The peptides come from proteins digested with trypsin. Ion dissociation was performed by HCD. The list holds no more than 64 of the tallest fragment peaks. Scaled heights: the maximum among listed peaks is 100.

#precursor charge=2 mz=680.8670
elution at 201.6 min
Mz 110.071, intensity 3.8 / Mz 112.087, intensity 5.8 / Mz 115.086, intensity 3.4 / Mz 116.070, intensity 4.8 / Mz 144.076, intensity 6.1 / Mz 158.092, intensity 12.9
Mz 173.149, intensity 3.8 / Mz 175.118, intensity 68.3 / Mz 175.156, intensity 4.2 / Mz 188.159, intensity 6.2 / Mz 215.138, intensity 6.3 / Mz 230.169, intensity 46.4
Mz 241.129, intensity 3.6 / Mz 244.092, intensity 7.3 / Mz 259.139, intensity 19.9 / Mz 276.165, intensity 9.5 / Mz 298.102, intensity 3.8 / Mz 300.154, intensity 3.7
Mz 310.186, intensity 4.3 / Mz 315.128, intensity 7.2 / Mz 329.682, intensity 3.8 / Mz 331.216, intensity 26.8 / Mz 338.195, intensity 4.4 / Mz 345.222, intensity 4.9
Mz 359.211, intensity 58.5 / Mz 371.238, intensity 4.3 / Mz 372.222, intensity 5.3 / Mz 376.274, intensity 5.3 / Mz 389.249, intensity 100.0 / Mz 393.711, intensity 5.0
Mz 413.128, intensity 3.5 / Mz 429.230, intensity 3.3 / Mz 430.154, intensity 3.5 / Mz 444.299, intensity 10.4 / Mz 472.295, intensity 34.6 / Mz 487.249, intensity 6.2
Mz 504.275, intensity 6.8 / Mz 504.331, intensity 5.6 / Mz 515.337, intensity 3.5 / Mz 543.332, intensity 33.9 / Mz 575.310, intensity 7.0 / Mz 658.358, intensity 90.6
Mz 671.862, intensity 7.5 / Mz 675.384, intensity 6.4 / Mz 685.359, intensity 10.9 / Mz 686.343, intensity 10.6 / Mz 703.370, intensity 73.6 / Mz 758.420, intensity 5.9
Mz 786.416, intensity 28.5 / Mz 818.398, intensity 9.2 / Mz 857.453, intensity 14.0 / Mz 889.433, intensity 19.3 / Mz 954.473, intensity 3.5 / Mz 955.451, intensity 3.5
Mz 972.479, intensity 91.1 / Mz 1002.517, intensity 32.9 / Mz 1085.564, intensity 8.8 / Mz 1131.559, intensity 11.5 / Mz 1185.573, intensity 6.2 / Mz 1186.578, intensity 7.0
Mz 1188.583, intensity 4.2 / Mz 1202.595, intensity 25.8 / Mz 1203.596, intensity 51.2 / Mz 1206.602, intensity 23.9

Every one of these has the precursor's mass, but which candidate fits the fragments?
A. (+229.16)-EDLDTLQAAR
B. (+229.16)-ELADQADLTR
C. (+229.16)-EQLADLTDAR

B, namely (+229.16)-ELADQADLTR. Matched b and y fragment ions: 3 for A, 17 for B and 5 for C.

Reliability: confident
Fragment ions: {"175.12": "y1 +R", "276.17": "y2 +T", "389.25": "y3 +L", "504.28": "y4 +D", "575.31": "y5 +A", "703.37": "y6 +Q", "818.40": "y7 +D", "889.43": "y8 +A", "1002.52": "y9 +L", "359.21": "b1 +(+229.16)-E", "472.30": "b2 +L", "543.33": "b3 +A", "658.36": "b4 +D", "786.42": "b5 +Q", "857.45": "b6 +A", "972.48": "b7 +D", "1085.56": "b8 +L", "158.09": "y1-NH3", "259.14": "y2-NH3", "371.24": "y3-H2O", "372.22": "y3-NH3", "487.25": "y4-NH3", "685.36": "y6-H2O", "686.34": "y6-NH3", "954.47": "b7-H2O", "955.45": "b7-NH3", "331.22": "a1", "444.30": "a2", "515.34": "a3", "758.42": "a5", "671.86": "parent-H2O++", "215.14": "internal LT", "244.09": "internal DQ", "300.15": "internal LAD", "315.13": "internal ADQ", "430.15": "internal DQAD", "112.09": "imm(R-NH3)", "230.17": "intact tag"}